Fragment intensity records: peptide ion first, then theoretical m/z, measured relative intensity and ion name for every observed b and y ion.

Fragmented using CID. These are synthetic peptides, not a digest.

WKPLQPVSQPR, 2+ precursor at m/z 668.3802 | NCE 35
272.1717 1 y2
315.1815 11 b2
342.1954 1 y6^2
400.2303 1 y3
406.2247 1 y7^2
412.2343 1 b3
425.2527 1 b7^2
462.7667 1 y8^2
487.2623 2 y4
511.2931 18 y9^2
525.3184 1 b4
532.7980 1 b9^2
575.3406 3 y10^2
581.3244 1 b10^2
586.3307 1 y5
653.3770 6 b5
683.3835 29 y6
750.4297 1 b6
811.4421 7 y7
849.4981 1 b7
924.5261 2 y8
936.5302 1 b8
1021.5789 100 y9
1064.5887 1 b9
1149.6738 1 y10
1161.6415 1 b10

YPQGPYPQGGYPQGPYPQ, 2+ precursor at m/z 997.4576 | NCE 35
389.1819 1 b3
407.1925 1 y3
446.2034 1 b4
504.2453 4 y4
543.2562 3 b5
561.2667 18 y5
689.3253 2 y6
706.3195 12 b6
786.3781 97 y7
803.3723 1 b7
931.4308 7 b8
949.4414 3 y8
988.4523 1 b9
1006.4629 1 y9
1045.4738 5 b10
1063.4844 6 y10
1191.5430 3 y11
1208.5371 100 b11
1288.5957 11 y12
1305.5898 2 b12
1433.6484 27 b13
1451.6591 1 y13
1490.6699 8 b14
1548.7118 1 y14
1587.7227 1 b15
1605.7333 1 y15
1733.7919 1 y16
1750.7860 27 b16

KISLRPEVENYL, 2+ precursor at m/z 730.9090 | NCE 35
242.1863 2 b2
295.1652 5 y2
329.2183 1 b3
348.2318 1 b6^2
409.2082 2 y3
412.7531 1 b7^2
442.3024 2 b4
462.2873 2 b8^2
526.8086 6 b9^2
538.2507 2 y4
566.8035 2 y9^2
583.8300 26 b10^2
598.4035 25 b5
637.3192 4 y5
665.3617 100 b11^2
666.8615 8 y11^2
695.4563 1 b6
766.3618 1 y6
824.4988 9 b7
863.4146 18 y7
923.5673 21 b8
1019.5156 6 y8
1052.6099 21 b9
1132.5997 3 y9
1166.6528 12 b10
1219.6317 27 y10
1329.7162 1 b11
1332.7158 14 y11

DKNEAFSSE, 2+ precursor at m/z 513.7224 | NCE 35
148.0604 9 y1
235.0925 28 y2
244.1110 6 b4^2
244.1292 6 b2
322.1245 49 y3
353.1638 1 b6^2
358.1721 4 b3
396.6798 3 b7^2
440.1958 20 b8^2
456.2089 13 y8^2
469.1929 43 y4
487.2147 22 b4
540.2300 17 y5
558.2518 31 b5
669.2726 3 y6
705.3203 100 b6
783.3156 13 y7
792.3522 34 b7
879.3843 30 b8
911.4105 1 y8

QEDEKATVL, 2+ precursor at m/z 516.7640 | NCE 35
231.1703 28 y2
258.1085 10 b2
315.6401 1 b5^2
332.2180 5 y3
351.1587 2 b6^2
373.1354 6 b3
388.2134 3 y7^2
403.2551 10 y4
451.2167 100 b8^2
452.7347 5 y8^2
502.1780 11 b4
531.3501 16 y5
630.2729 3 b5
660.3926 9 y6
701.3101 4 b6
775.4196 35 y7
802.3577 13 b7
901.4261 13 b8
904.4622 3 y8

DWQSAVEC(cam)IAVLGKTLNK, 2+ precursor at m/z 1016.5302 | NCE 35
302.1135 3 b2
374.2398 7 y3
430.1721 7 b3
472.3004 2 y9^2
475.2875 25 y4
517.2042 5 b4
588.2413 12 b5
603.3824 10 y5
660.4039 73 y6
673.3790 3 y12^2
687.3097 18 b6
722.9133 3 y13^2
758.4318 6 y14^2
773.4880 78 y7
779.3901 2 b14^2
801.9478 10 y15^2
816.3522 11 b7
829.9140 5 b15^2
865.9771 11 y16^2
872.5564 45 y8
886.4560 14 b16^2
943.4775 73 b17^2
943.5935 73 y9
959.0168 100 y17^2
976.3829 17 b8
1056.6776 19 y10
1089.4669 14 b9
1160.5040 21 b10
1216.7083 45 y11
1259.5725 28 b11
1345.7509 71 y12
1372.6566 16 b12
1429.6780 5 b13
1444.8192 45 y13
1515.8563 14 y14
1557.7729 2 b14
1602.8883 19 y15
1658.8207 5 b15
1730.9469 2 y16
1771.9048 7 b16
1885.9476 2 b17

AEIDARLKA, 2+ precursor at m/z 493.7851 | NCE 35
201.0870 28 b2
218.1499 4 y2
244.1712 1 y4^2
279.6897 8 y5^2
314.1711 4 b3
331.2340 3 y3
337.2032 6 y6^2
393.7452 61 y7^2
429.1980 10 b4
449.2613 100 b8^2
458.2665 21 y8^2
487.3351 6 y4
500.2351 1 b5
558.3722 22 y5
656.3362 6 b6
673.3992 25 y6
769.4203 17 b7
786.4832 29 y7
897.5153 2 b8
915.5258 1 y8

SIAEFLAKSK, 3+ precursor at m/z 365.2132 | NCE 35
147.1128 1 y1
181.6235 1 y3^2
201.1234 11 b2
217.1421 1 y4^2
234.1448 1 y2
272.1605 1 b3
273.6841 1 y5^2
347.2183 2 y6^2
401.2031 1 b4
411.7396 1 y7^2
430.7475 1 b8^2
433.2769 1 y4
447.2582 100 y8^2
503.8002 1 y9^2
546.3610 1 y5
548.2715 1 b5
661.3555 1 b6
693.4294 1 y6
732.3926 1 b7
822.4720 1 y7
860.4876 1 b8

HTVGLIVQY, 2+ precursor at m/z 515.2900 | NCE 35
182.0812 28 y1
198.1055 1 b4^2
239.1139 1 b2
254.6475 1 b5^2
310.1397 43 y2
311.1896 9 b6^2
338.1823 1 b3
360.7238 89 b7^2
395.2037 1 b4
409.2082 38 y3
424.7531 39 b8^2
508.2878 29 b5
522.2922 9 y4
621.3719 100 b6
635.3763 1 y5
692.3978 2 y6
720.4403 78 b7
791.4662 1 y7
848.4988 80 b8
892.5139 1 y8

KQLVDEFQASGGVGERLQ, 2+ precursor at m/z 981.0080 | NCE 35
370.2449 5 b3
416.2616 14 y3
469.3133 10 b4
487.2567 1 y10^2
530.2771 1 b9^2
545.3042 6 y4
551.2860 2 y11^2
584.3402 37 b5
602.3038 54 b11^2
602.3256 54 y5
624.8202 1 y12^2
680.3488 2 b13^2
689.3415 1 y13^2
701.3940 11 y6
713.3828 13 b6
746.8550 1 y14^2
758.4155 19 y7
773.3808 2 b15^2
796.3892 2 y15^2
815.4370 51 y8
851.4314 32 b16^2
860.4512 21 b7
902.4690 76 y9
907.9734 100 b17^2
916.9605 23 y17^2
973.5061 48 y10
988.5098 7 b8